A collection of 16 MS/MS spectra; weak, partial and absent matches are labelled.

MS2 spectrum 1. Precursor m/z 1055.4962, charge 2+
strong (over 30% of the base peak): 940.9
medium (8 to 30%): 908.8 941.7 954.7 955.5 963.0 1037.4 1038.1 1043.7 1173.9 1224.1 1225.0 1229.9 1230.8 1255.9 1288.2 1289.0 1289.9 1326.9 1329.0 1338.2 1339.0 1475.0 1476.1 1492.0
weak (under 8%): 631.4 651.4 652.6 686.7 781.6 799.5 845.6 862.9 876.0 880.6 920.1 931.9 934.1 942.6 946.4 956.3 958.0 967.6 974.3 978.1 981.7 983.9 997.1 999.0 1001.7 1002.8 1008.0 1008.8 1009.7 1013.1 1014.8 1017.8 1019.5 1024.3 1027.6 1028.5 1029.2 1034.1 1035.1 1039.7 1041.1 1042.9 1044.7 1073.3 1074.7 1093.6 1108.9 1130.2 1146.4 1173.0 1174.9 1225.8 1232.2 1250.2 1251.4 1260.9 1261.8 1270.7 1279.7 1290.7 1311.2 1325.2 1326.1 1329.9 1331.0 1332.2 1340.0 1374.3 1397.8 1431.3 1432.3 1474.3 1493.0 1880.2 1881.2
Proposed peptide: TQPYQYVSVDEFAEAFSK at M+1 (less likely, 35%)
Peaks accounted for:
ion	m/z
y7	799.5
b7	880.6
y16(2+)	940.9
b8	967.6
y9	1043.7
y9 13C	1044.7
y11	1229.9
y11 13C	1230.8
y12	1329.0
y12 13C	1329.9
y13-NH3	1475.0
y13-NH3 13C	1476.1
y13	1492.0
y13 13C	1493.0
y16	1880.2
y16 13C	1881.2

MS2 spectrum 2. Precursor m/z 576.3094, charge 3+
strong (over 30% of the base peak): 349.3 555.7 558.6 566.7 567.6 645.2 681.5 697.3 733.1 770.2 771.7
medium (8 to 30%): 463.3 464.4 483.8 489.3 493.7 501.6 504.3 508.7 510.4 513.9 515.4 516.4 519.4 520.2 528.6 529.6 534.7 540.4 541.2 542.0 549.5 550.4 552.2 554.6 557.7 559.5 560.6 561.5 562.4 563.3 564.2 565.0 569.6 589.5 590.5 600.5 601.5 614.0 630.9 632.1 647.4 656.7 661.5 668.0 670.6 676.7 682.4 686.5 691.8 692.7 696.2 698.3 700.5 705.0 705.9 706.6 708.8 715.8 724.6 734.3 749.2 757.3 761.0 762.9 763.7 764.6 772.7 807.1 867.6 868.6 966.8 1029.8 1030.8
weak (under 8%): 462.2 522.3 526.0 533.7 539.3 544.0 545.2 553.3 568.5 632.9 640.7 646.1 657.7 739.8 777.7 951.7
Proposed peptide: LAMAYGHIATPPGSALR at M+1 (almost certain, 99%)
Molecular formula: C77H124N22O21S
Monoisotopic mass: 1724.9032 Da
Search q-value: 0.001
Order taken from the database: Y5-G6, H7-T10, P12-R17
Peaks accounted for:
ion	m/z
y7(2+)	349.3
b10(2+)	515.4
a5	522.3
y11(2+)	560.6
y6	600.5
y6 13C	601.5
y13(2+)	670.6
y7	697.3
y7 13C	698.3
y14(2+)	705.9
y15(2+)	771.7
y16(2+)	807.1

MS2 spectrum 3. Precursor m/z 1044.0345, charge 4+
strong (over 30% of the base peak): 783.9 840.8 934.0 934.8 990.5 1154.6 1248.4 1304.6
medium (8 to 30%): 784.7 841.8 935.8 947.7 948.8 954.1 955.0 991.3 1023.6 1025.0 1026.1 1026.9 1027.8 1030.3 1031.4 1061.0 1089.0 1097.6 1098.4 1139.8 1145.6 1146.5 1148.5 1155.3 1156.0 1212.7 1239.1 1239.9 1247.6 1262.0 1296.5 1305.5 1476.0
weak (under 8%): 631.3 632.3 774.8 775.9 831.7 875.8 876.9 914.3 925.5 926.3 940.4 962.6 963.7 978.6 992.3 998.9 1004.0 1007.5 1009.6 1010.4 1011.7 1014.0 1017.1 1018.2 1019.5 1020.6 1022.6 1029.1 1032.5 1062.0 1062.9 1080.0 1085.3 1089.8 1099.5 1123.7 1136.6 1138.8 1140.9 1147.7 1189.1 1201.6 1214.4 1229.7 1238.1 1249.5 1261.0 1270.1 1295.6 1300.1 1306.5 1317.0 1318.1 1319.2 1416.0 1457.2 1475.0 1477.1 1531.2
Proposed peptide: RPASNMDPYVVTSM(ox)IAETTILWNPPTETENVVKPINK at M+1 (less likely, 10%); alternatively RPASNM(ox)DPYVVTSMIAETTILWNPPTETENVVKPIN(deam)K (less likely, 5%); alternatively RPASNM(ox)DPYVVTSMIAETTILWNPPTETEN(deam)VVKPINK (less likely, 5%); alternatively RPASNM(ox)DPYVVTSMIAETTILWN(deam)PPTETENVVKPINK (less likely, 5%)
Peaks accounted for, assuming the first:
ion	m/z
y15(2+)	840.8
y16(2+)	934.0
b18(2+)	990.5
y9-H2O	1022.6
y9-NH3	1023.6
y22(2+) or b22(2+)	1247.6
y23(2+) or b23(2+)	1304.6

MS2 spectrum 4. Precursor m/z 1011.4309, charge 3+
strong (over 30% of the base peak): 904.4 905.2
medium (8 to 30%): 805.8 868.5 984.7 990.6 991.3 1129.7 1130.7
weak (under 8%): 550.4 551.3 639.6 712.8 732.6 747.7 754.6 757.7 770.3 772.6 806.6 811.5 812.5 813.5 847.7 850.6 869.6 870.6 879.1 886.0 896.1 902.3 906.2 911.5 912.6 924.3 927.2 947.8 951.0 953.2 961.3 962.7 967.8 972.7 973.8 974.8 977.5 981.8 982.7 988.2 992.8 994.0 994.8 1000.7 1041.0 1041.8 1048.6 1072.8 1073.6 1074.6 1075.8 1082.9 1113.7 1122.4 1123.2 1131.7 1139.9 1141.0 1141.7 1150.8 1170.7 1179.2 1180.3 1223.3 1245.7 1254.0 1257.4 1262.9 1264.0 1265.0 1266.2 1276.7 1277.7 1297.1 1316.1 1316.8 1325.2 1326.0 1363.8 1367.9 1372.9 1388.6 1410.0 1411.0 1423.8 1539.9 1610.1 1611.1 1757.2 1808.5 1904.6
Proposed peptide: GAGAGAGFSNPFDLFEAFFGGM(ox)GGGM(diox)GGMGGR (less likely, 20%); alternatively GAGAGAGFSNPFDLFEAFFGGM(ox)GGGMGGM(diox)GGR (less likely, 15%)
Positional isomers that this scan does not fully resolve.
Peaks accounted for, assuming the first:
ion	m/z
b10-H2O	772.6
b17(2+)	805.8
y9	811.5
y10	868.5
b18(2+)	879.1
y18(2+)	886.0
y20-H2O(2+)	991.3
y22(2+)	1122.4
y13	1129.7
y13 13C	1130.7
b14	1262.9
y14	1276.7
y14 13C	1277.7
b15	1410.0
b15 13C	1411.0
y15	1423.8
b18	1757.2

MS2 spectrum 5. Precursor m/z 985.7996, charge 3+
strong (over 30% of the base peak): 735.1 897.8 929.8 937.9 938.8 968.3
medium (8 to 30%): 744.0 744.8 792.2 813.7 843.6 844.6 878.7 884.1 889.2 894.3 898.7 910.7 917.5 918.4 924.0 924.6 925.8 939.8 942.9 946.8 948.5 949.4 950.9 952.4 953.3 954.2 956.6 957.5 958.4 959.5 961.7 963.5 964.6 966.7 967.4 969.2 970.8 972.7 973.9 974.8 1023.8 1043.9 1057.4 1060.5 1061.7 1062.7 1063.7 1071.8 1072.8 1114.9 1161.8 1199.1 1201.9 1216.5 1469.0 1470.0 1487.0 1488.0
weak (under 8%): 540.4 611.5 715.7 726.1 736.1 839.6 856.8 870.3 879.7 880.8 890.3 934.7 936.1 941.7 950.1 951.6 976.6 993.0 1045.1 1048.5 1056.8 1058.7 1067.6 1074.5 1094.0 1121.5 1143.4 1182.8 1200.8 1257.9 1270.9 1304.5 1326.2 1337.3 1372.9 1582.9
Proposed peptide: APHTAVHVFGGSPNNPN(deam)GEDLGNFYSAGK (about even, 45%); alternatively APHTAVHVFGGSPNNPNGEDLGNFYSAGK at M+1 (less likely, 20%); alternatively APHTAVHVFGGSPNN(deam)PNGEDLGNFYSAGK (less likely, 5%)
Peaks accounted for, assuming the first:
ion	m/z
y14(2+) or b15-H2O(2+)	735.1
b15(2+)	744.0
y15(2+) or b16(2+)	792.2
b18(2+)	878.7
y17(2+)	897.8
y27(3+)	929.8
y18(2+)	941.7
b19(2+)	942.9
b11	1074.5
y22(2+)	1121.5
b12	1161.8
b24(2+)	1216.5

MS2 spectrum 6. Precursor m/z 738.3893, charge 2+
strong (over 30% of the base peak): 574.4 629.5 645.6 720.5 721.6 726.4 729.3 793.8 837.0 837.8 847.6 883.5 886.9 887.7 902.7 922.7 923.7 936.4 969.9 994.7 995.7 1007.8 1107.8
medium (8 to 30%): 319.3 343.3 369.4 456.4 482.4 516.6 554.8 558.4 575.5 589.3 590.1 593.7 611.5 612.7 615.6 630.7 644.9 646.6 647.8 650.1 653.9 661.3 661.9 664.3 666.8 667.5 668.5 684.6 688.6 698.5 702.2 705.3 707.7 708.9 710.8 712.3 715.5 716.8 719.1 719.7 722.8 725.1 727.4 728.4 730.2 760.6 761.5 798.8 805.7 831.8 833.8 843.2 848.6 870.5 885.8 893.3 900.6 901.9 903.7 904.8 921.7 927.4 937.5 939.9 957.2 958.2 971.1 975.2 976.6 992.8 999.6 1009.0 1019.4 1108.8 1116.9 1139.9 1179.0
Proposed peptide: LALALFSDAPSAN(deam)GK (highly likely, 90%)
Molecular formula: C66H106N16O22
Monoisotopic mass: 1474.7668 Da
Mass error: -1.8 ppm
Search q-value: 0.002
Order taken from the database: L1-L3, P10-A12, N13-K15
Peaks accounted for:
ion	m/z
y3	319.3
b4	369.4
b5	482.4
y6	574.4
y6 13C	575.5
b6-H2O	611.5
b6	629.5
y7	645.6
y7 13C	646.6
b7	716.8
precursor-H2O(2+)	729.3
y8	760.6
y8 13C	761.5
y9	847.6
y9 13C	848.6
b9	902.7
b9 13C	903.7
y10	994.7
y10 13C	995.7
y11	1107.8
y11 13C	1108.8
b12-H2O	1139.9
y12	1179.0

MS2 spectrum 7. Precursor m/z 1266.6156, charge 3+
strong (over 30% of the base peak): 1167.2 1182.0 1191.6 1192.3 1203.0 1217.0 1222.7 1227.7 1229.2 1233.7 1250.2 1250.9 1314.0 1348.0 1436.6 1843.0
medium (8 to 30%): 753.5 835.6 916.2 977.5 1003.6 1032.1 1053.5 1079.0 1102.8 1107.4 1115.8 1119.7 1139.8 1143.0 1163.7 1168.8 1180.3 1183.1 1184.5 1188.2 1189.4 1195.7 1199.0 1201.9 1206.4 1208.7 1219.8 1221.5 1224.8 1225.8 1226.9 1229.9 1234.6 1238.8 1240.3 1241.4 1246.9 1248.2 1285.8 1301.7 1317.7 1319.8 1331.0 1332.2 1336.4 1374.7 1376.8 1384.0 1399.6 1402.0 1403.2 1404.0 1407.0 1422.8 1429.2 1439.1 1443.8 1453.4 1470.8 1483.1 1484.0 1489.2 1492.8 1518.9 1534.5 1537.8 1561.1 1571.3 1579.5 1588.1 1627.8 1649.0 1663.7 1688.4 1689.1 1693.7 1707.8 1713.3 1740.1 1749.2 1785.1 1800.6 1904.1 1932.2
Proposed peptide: unassigned

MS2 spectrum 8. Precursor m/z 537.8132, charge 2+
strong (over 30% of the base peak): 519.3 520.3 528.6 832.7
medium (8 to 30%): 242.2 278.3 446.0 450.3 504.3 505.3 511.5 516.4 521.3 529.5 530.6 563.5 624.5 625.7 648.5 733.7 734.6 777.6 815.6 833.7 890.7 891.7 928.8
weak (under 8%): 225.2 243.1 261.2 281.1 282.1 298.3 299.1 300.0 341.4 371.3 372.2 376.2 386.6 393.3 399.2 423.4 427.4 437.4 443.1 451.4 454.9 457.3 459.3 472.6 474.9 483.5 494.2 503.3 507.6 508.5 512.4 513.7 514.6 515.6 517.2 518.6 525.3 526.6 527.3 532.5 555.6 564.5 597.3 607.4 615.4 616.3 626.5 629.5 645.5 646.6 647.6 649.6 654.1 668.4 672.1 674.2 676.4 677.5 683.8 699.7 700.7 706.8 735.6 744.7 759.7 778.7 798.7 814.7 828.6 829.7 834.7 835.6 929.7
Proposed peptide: LQVGLLGM(ox)AR at M+1 (highly likely, 90%); alternatively ALLEQPYLK (less likely, 5%)
The fragments do not clearly separate these candidates.
Molecular formula: C46H84N14O13S
Monoisotopic mass: 1072.6063 Da
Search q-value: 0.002
Order taken from the database: L1-Q2, G4-L5, A9-R10
Peaks accounted for, assuming the first:
ion	m/z
b3	341.4
y3	393.3
y4	450.3
y4 13C	451.4
b5	511.5
b5 13C	512.4
precursor-H2O(2+)	528.6
y5	563.5
b6	624.5
y7	733.7
y7 13C	734.6
y8-NH3	815.6
b8	828.6
y8	832.7
y8 13C	833.7

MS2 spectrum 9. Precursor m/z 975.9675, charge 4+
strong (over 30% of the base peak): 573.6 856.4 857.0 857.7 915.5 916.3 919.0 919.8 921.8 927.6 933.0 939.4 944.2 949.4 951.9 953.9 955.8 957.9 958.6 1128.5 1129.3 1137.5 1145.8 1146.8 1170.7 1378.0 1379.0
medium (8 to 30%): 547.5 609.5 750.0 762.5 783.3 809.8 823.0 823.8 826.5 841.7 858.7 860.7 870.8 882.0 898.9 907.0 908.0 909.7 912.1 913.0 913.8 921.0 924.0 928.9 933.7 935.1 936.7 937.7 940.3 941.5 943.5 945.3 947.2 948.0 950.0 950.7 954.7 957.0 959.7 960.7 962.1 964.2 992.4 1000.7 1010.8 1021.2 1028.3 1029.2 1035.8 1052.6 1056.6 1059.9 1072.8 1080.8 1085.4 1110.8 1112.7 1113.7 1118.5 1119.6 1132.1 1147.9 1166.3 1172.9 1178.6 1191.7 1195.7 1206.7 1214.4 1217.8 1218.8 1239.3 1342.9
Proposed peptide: SELENLTDKPSEEKEVPESLPSDEAPVDSTVGVEDK at M+2 (less likely, 30%); alternatively SELEN(deam)LTDKPSEEKEVPESLPSDEAPVDSTVGVEDK at M+1 (less likely, 25%)
The 1 Da shift has two readings: isotope or deamidation.
Peaks accounted for, assuming the first:
ion	m/z
y5	547.5
y9	949.4
b18(2+)	1028.3
b32(3+)	1137.5
y11	1145.8
y11 13C	1146.8
b25(2+)	1378.0

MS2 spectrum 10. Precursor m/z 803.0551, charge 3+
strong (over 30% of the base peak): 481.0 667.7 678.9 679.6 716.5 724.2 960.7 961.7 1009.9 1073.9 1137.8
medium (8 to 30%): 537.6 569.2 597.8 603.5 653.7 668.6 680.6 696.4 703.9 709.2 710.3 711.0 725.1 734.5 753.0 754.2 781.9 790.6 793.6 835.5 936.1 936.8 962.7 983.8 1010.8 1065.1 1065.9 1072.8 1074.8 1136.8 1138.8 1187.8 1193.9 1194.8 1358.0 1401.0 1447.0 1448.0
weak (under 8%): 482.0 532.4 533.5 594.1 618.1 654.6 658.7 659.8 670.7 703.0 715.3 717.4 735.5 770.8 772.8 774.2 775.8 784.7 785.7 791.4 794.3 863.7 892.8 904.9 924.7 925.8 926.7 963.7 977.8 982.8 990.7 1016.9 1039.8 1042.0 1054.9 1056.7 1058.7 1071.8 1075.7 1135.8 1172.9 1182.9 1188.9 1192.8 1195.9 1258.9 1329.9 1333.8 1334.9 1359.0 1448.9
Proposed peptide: FLQM(ox)SDDHPFVIPEMEVSLR at M+1 (almost certain, 98%)
Molecular formula: C107H164N26O33S2
Monoisotopic mass: 2405.1396 Da
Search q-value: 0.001
Order taken from the database: F1-L2, D6-H8, P9-F10, E16-V17, S18-R20
Peaks accounted for:
ion	m/z
y8(2+)	481.0
y9(2+)	537.6
y5	603.5
b10(2+)	618.1
b11(2+)	667.7
y12(2+)	709.2
y18(3+)	716.5
b12(2+)	724.2
y6	734.5
y6 13C	735.5
b13(2+)	772.8
y7	863.7
y15(2+)	892.8
y16(2+)	936.1
y8	960.7
y8 13C	961.7
b8	990.7
y17(2+)	1009.9
b17(2+)	1016.9
y9 or y18(2+)	1073.9
y10	1172.9
b11	1333.8
b11 13C	1334.9
b12	1447.0
b12 13C	1448.0

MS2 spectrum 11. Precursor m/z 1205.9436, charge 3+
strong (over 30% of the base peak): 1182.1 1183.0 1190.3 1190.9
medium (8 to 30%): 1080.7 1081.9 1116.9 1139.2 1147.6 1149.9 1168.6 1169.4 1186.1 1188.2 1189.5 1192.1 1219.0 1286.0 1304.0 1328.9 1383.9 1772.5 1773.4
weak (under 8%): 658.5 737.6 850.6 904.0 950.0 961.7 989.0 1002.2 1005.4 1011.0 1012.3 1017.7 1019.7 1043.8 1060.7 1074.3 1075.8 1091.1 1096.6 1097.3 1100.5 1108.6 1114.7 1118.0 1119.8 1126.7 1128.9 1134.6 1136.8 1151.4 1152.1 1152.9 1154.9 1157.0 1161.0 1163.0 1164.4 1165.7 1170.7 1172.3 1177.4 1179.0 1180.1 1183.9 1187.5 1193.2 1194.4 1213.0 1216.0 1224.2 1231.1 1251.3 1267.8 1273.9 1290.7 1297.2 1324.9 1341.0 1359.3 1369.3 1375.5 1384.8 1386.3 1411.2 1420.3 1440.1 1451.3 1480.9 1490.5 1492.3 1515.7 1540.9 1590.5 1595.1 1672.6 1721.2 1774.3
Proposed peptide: IQSVPLVIGQFIEM(ox)VDQNN(deam)GIVGSTTGSNYYVR (less likely, 25%); alternatively IQSVPLVIGQFIEM(ox)VDQN(deam)NGIVGSTTGSNYYVR (less likely, 5%)
Positional isomers that this scan does not fully resolve.
Peaks accounted for, assuming the first:
ion	m/z
b8	850.6
y9	1060.7
y10	1147.6
y12-H2O	1286.0
y12	1304.0
y25(2+)	1383.9
y29(2+)	1595.1

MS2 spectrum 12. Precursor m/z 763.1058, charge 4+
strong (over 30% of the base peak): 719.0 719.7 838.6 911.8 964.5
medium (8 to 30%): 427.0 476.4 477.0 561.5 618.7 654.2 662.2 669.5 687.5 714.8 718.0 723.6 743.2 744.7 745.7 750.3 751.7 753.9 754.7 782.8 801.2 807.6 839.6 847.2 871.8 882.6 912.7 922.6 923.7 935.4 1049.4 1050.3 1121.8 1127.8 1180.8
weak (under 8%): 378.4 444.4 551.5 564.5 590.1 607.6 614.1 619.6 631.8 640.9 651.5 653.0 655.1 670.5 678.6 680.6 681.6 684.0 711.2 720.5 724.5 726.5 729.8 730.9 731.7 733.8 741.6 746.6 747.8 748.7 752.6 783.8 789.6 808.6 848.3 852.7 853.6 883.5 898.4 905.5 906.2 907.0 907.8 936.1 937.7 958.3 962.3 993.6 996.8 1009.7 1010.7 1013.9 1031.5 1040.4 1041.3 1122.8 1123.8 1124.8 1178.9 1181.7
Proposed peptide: ASSASEDVHENVEEEQANVAVPHQVSER at M+2 (about even, 55%); alternatively ASSASEDVHENVEEEQAN(deam)VAVPHQVSER at M+1 (less likely, 30%); alternatively ASSASEDVHEN(deam)VEEEQANVAVPHQVSER at M+1 (less likely, 5%)
The 1 Da shift has two readings: isotope or deamidation.
Peaks accounted for, assuming the first:
ion	m/z
y7(2+)	427.0
y8(2+)	476.4
y10(2+)	561.5
y13(2+)	718.0
b14(2+)	743.2
y14(2+)	782.8
b15(2+)	807.6
y15(2+)	847.2
b16(2+)	871.8
y16(2+)	911.8
b20(2+)	1049.4
y10	1121.8
y10 13C	1122.8

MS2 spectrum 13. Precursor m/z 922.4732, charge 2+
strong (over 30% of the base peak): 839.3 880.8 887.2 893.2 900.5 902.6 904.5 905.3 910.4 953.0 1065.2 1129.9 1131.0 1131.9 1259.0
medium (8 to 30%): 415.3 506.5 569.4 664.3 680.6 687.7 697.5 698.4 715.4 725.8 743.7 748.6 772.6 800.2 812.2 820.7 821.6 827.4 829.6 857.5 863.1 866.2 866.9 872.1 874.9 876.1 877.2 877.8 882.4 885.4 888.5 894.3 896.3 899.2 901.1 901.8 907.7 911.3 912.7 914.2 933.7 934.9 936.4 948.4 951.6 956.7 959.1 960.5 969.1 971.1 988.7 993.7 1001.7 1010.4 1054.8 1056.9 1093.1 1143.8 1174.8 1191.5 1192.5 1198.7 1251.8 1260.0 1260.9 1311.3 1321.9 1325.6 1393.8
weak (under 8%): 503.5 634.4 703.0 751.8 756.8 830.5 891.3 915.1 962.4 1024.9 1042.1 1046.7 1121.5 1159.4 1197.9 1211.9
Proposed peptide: GEN(deam)GNLEPVLWQLAFR (more likely than not, 70%); alternatively GENGN(deam)LEPVLWQLAFR (less likely, 30%)
Positional isomers that this scan does not fully resolve.
Peaks accounted for, assuming the first:
ion	m/z
y4	506.5
b6-NH3	569.4
y5	634.4
b7-H2O	697.5
b7-NH3	698.4
b7	715.4
y12(2+)	743.7
y6	820.7
y6 13C	821.6
y7	933.7
y7 13C	934.9
b10	1024.9
y9	1129.9
y10	1259.0
y10 13C	1260.0
b12-NH3	1321.9

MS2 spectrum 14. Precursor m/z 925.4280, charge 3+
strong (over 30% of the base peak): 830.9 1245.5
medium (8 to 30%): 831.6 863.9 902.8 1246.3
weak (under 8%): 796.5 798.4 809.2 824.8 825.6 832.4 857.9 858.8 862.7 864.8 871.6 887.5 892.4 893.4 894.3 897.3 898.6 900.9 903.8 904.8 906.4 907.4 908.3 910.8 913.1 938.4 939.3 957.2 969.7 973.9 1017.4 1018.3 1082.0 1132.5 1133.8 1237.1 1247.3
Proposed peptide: LAVPETESAAPDSM(ox)HATDATLEDTQ(deam)R at M+1 (about even, 50%); alternatively LAVPETESAAPDSM(ox)HATDATLEDTQR at M+2 (less likely, 10%)
The 1 Da shift has two readings: isotope or deamidation.
Peaks accounted for, assuming the first:
ion	m/z
y23(3+)	830.9
y24(3+)	863.9
b9	898.6
y16(2+)	902.8
y17(2+)	938.4
y18(2+)	973.9
y19(2+)	1017.4
y23(2+)	1245.5

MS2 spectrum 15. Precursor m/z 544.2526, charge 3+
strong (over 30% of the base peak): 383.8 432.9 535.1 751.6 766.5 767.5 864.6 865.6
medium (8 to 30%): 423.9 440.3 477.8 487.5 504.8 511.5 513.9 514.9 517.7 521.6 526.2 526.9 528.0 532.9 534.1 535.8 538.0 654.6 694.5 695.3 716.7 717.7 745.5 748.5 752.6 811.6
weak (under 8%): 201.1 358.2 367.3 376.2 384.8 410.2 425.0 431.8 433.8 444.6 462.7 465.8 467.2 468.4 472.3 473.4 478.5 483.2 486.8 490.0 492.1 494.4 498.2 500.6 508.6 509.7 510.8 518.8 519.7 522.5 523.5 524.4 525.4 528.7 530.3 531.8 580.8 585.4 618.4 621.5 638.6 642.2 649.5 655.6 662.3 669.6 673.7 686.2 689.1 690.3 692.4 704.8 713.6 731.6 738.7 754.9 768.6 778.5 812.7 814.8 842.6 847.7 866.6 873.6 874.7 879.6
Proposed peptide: DKYNTEIPDSYER at M+1 (highly likely, 95%)
Molecular formula: C70H104N18O27
Monoisotopic mass: 1628.7318 Da
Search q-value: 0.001
Order taken from the database: D1-T5, P8-R13
Peaks accounted for:
ion	m/z
y6(2+)	383.8
b7-H2O(2+)	423.9
b7(2+)	432.9
y7(2+)	440.3
y8(2+)	504.8
b6	751.6
b6 13C	752.6
y6	766.5
y6 13C	767.5
b7	864.6
b7 13C	865.6
y7	879.6

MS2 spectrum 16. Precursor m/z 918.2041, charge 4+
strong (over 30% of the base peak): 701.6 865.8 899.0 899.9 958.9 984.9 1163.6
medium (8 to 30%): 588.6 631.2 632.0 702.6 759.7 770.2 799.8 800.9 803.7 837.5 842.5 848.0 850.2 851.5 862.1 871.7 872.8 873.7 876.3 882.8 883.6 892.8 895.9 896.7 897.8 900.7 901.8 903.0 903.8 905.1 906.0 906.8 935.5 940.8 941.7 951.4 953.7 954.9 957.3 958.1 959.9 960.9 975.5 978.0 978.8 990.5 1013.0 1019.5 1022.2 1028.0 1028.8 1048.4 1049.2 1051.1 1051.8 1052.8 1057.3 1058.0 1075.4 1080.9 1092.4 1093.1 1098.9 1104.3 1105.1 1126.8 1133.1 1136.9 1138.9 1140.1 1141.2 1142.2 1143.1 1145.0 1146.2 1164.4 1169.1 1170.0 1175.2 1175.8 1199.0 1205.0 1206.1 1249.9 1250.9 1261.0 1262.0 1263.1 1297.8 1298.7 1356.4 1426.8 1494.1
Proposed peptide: EN(deam)VEETKEESTTKEEM(ox)LATEAESVGTVISAALVK (more likely than not, 80%); alternatively ENVEETKEESTTKEEM(ox)LATEAESVGTVISAALVK at M+1 (less likely, 10%)
The 1 Da shift has two readings: isotope or deamidation.
Peaks accounted for, assuming the first:
ion	m/z
y6	588.6
y7	701.6
y7 13C	702.6
y19(2+)	953.7
y10	958.9
y10 13C	959.9
b20(2+)	1163.6

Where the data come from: The specimen is from Selaginella moellendorffii. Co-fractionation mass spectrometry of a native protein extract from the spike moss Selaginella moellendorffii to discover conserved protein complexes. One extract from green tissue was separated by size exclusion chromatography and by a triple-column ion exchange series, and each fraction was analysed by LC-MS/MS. Digestion was done with trypsin. MS used: Orbitrap Fusion Lumos. MS2 resolution: low (0.5 m/z tolerance).